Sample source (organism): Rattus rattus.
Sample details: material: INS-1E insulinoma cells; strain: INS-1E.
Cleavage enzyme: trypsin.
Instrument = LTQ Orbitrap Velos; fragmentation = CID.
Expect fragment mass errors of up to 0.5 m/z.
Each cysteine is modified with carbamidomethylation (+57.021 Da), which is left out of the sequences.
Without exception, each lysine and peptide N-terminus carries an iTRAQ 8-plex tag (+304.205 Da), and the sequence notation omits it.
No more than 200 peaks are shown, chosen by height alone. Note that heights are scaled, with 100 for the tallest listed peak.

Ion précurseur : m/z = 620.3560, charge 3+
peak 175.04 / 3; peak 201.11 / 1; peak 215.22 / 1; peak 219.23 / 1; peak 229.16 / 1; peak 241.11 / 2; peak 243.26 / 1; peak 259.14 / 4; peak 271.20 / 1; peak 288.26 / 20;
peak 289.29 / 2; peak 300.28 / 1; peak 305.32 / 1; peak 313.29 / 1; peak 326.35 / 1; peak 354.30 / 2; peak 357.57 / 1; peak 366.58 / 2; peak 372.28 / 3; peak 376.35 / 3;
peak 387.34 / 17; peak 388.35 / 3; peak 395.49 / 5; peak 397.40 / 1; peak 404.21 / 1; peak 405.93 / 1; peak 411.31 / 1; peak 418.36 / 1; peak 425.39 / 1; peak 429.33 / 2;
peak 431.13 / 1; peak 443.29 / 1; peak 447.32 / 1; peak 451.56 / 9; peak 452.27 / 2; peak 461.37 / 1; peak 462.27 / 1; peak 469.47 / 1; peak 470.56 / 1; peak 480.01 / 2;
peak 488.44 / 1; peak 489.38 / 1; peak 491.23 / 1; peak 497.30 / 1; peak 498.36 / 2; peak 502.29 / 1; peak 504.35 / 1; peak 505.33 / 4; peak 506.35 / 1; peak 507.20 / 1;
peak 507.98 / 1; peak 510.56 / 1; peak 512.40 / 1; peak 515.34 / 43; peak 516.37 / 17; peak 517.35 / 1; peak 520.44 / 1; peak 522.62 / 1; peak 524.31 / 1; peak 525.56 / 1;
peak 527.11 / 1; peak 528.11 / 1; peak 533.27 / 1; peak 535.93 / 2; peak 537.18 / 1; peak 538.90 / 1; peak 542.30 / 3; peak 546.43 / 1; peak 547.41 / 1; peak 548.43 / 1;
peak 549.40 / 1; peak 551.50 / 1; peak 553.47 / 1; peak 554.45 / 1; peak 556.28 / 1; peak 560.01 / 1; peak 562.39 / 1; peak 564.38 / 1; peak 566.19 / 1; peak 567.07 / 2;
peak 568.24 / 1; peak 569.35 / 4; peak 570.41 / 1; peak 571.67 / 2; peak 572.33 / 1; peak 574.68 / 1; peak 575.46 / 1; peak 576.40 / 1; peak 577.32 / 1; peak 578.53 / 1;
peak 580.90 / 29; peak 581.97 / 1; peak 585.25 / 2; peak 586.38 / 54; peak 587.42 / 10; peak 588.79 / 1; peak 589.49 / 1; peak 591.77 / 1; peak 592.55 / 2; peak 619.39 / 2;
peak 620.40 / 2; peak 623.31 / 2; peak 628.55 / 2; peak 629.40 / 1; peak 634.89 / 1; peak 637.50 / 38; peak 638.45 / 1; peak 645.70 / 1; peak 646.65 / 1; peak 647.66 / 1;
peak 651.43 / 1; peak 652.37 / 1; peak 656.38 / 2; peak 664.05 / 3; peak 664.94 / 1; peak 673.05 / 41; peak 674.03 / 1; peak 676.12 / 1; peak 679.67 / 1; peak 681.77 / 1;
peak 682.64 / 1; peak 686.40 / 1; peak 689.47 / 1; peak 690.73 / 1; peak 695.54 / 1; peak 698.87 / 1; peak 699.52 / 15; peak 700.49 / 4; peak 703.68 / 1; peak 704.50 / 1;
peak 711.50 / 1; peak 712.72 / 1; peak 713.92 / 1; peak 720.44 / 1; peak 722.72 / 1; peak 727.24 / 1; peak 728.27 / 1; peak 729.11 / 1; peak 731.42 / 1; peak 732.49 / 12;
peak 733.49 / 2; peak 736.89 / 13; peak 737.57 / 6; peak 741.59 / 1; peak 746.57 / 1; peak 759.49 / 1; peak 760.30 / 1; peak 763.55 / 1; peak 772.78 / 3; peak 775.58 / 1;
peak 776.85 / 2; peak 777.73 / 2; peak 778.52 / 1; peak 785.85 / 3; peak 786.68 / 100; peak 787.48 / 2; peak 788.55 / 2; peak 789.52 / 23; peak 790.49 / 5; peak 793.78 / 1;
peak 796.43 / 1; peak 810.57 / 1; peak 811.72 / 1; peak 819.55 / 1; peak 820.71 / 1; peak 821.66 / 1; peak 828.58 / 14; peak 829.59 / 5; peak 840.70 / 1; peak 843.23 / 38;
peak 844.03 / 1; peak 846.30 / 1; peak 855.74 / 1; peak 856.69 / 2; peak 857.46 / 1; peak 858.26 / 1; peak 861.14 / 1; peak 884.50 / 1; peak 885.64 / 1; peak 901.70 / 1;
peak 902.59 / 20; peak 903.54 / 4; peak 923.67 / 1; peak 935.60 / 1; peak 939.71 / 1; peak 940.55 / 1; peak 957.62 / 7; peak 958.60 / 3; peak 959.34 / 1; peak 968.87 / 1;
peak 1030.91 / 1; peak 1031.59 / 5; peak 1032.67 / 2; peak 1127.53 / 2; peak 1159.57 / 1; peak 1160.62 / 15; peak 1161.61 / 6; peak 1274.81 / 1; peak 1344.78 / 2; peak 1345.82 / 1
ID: AENLGLEELAQVLR
ID confidence: near certain
Other possibilities: none in contention
Chemical formula: C74[13C]7H139N22[15N]O26; Monoisotopic mass: 1858.0467 Da; Mass error: -0.3 ppm; Matched intensity: 73%; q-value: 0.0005; Precursor neutral mass: 1858.046 Da
Ions assigned: b12^2 at 786.68; y5 at 586.38; y4 at 515.34; b10^2 at 673.05; b13^2 at 843.23; b9^2 at 637.50; b8^2 at 580.90; b5 at 789.52; y2 at 288.26; b6 at 902.59; y3 at 387.34; b8 at 1160.62; y6 at 699.52; y7 at 828.58; b11^2 at 736.89; b4 at 732.49; y5 iso1 at 587.42; y8 at 957.62; b8 iso1 at 1161.61; b7 at 1031.59; b5 iso1 at 790.49; y7 iso1 at 829.59; b2 at 505.33; y5-NH3 at 569.35; y6 iso1 at 700.49; b6 iso1 at 903.54; y1 at 175.04; y3 iso1 at 388.35; b10-H2O^2 at 664.05; b1 at 376.35; y8 iso1 at 958.60; b7 iso1 at 1032.67; b9-H2O^2 at 628.55; b4 iso1 at 733.49; y5-NH3 iso1 at 570.41; b2 iso1 at 506.35